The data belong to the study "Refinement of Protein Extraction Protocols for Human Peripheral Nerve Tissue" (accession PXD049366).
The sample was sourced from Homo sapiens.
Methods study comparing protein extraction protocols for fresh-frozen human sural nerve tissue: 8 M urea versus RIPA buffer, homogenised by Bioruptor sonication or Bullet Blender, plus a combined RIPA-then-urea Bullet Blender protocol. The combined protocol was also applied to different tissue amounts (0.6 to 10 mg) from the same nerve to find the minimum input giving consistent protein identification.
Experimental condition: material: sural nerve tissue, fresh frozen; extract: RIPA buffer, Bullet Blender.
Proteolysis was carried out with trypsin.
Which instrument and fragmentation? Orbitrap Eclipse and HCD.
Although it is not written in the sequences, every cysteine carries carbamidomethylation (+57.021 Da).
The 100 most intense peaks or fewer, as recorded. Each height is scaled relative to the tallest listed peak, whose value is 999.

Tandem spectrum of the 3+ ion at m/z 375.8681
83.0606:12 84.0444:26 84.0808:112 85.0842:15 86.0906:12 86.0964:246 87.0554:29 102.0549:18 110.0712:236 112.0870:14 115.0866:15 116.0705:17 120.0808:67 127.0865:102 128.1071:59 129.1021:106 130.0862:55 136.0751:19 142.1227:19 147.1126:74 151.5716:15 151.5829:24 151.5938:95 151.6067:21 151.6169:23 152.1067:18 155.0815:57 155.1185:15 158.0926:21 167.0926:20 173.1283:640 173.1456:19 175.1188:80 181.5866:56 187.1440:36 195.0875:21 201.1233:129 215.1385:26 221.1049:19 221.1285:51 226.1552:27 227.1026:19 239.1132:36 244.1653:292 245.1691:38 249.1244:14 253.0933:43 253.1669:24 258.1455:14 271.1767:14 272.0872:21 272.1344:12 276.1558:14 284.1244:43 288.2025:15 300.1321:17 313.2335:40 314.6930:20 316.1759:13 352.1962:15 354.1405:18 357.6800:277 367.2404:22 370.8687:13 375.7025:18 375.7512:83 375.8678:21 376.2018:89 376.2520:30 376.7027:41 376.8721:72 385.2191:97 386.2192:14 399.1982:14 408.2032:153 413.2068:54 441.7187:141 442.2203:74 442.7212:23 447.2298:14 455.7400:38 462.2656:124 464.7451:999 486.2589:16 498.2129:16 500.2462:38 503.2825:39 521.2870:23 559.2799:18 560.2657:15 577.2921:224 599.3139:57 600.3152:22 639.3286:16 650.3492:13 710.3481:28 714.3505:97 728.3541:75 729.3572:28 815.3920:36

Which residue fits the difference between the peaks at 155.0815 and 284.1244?
gap=129.0429; residue=glutamate (E); residue mass=129.0426

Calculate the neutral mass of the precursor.
Take the m/z, subtract 1.00728, multiply what remains by 3, and you get 1124.582 Da.

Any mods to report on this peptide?
The answer is no.

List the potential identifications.
GPEVDIRDPK (very high, 99%)

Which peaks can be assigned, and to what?
147.1126 = y1; 244.1653 = y2; 258.1455 = y4(2+); 314.6930 = y5(2+); 486.2589 = y8(2+); 155.0815 = b2; 284.1244 = b3; 498.2129 = b5; 441.7187 = b8(2+); 129.1021 = y1-H2O; 130.0862 = y1-NH3; 226.1552 = y2-H2O; 127.0865 = a2; 375.8678 = prec(3+); 84.0444 = imm E-H2O; 84.0808 = imm K-NH3; 86.0964 = imm L/I; 102.0549 = imm E; 112.0870 = imm R-NH3; 85.0842 = imm K-NH3 M+1; 245.1691 = y2 M+1; 442.2203 = b8(2+) M+1; 442.7212 = b8(2+) M+2

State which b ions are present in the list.
b2, b3, b5 and b8.

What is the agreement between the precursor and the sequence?
Taking 375.8681 as the calculated m/z, the error equals -0.1 ppm.

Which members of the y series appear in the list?
y1, y2, y4, y5 and y8.